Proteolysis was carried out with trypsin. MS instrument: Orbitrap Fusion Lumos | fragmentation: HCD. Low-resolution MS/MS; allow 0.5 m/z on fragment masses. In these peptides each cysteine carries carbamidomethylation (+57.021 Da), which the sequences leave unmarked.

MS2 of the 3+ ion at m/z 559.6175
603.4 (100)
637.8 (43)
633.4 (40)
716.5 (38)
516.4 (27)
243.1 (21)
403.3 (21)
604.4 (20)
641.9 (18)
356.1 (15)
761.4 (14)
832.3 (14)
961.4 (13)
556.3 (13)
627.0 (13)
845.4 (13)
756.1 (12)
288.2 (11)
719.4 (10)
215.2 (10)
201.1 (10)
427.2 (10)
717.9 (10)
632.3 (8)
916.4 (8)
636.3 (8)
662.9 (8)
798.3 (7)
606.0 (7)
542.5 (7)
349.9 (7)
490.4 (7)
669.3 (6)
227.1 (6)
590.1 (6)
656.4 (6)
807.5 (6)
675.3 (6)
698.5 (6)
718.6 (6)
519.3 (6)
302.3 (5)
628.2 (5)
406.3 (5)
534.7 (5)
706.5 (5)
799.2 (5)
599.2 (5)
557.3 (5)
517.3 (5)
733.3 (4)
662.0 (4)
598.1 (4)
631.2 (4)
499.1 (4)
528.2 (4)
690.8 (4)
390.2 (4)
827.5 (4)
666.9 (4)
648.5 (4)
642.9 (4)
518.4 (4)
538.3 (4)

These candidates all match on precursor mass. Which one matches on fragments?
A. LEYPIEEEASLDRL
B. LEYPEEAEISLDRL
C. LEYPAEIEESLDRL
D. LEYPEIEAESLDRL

(B)

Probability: 99%
Assigned peaks: 288.2 = y2, 403.3 = y3, 516.4 = y4, 603.4 = y5, 716.5 = y6, 845.4 = y7, 916.4 = y8, 636.3 = y11²⁺, 717.9 = y12²⁺, 243.1 = b2, 406.3 = b3, 632.3 = b5, 761.4 = b6, 832.3 = b7, 961.4 = b8, 637.8 = b11²⁺, 698.5 = y6-H2O, 827.5 = y7-H2O, 215.2 = a2, 733.3 = a6, 517.3 = y4 M+1, 604.4 = y5 M+1